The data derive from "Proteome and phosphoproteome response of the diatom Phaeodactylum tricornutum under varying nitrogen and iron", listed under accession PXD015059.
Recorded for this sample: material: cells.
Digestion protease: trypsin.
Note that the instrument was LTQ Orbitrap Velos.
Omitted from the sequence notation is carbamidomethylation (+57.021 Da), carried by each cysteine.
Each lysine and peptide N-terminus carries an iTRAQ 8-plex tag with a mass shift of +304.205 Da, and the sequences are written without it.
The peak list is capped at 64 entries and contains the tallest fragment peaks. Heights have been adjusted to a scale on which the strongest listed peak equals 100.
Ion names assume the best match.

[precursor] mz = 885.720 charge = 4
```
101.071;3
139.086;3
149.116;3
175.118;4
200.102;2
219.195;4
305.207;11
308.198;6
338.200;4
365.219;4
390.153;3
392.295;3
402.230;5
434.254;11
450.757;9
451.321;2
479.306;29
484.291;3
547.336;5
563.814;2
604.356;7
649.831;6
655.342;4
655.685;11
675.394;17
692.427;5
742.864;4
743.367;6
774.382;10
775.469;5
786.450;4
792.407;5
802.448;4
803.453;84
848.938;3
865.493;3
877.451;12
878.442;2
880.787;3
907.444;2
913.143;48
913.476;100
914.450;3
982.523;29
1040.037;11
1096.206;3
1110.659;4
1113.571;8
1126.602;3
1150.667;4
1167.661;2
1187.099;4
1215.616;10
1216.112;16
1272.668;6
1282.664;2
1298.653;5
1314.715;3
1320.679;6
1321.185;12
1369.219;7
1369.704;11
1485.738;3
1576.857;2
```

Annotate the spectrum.
101.071 is Q immonium, 175.118 is y1, 200.102 is int(AQ), 308.198 is int(PPL), 365.219 is int(PPLG), 434.254 is b1, 547.336 is b2, 563.814 is y6++, 604.356 is b3, 649.831 is y8++, 655.342 is y15+++, 675.394 is b4, 742.864 is y10++, 743.367 is y10++ isotope, 792.407 is y11++, 803.453 is b5, 848.938 is y12++, 877.451 is y13++, 880.787 is y21+++, 913.143 is y22+++, 913.476 is y22+++ isotope, 982.523 is y15++, 1040.037 is y16++, 1110.659 is b8, 1113.571 is y17++, 1126.602 is y6, 1167.661 is b9, 1187.099 is y18++, 1215.616 is y19++, 1216.112 is y19++ isotope, 1298.653 is y8, 1314.715 is b10, 1320.679 is y21++, 1321.185 is y21++ isotope, 1369.219 is y22++, 1576.857 is b12

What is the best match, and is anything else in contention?
ELGAQPPLGFFDPLGLVADGDQEKFDR
Match confidence: confident, 99%

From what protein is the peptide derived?
Fucoxanthin-chlorophyll a-c binding protein C, chloroplastic (FCPC, Q08586), residues 36 to 62; number of other genes with the same peptide: 7.

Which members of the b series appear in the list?
b1, b2, b3, b4, b5, b8, b9, b10 and b12.